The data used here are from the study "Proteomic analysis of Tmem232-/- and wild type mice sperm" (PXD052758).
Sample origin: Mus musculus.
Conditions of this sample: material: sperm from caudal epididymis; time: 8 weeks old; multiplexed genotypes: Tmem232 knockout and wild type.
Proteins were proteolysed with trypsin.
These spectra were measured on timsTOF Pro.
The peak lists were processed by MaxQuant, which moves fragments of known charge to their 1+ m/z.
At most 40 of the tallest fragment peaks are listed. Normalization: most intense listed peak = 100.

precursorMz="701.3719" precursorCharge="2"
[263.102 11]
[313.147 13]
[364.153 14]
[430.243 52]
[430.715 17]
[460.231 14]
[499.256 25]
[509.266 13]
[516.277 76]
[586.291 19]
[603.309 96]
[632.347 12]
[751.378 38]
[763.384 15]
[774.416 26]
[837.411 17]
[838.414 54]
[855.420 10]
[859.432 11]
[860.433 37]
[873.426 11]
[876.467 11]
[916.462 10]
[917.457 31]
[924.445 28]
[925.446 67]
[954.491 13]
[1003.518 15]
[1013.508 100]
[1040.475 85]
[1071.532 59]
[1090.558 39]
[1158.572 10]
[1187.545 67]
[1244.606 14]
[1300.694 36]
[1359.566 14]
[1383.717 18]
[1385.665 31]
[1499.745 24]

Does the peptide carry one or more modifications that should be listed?
No reportable modification.

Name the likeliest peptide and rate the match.
TPLSQTASSVPWK
Confidence: 99%

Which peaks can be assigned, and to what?
430.243: y3
509.266: b5-H2O
774.416: y7
855.420: b9-H2O
873.426: b9
954.491: b10-H2O
1003.518: y9
1090.558: y10
1300.694: y12

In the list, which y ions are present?
y3, y7, y9, y10 and y12.

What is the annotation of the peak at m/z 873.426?
m/z 873.426 is labelled b9, which refers to the first 9 residues (TPLSQTASS), charge 1+.

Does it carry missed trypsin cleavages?
No missed cleavages.

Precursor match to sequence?
The theoretical value, m/z 701.3723, yields a relative error of -0.5 ppm.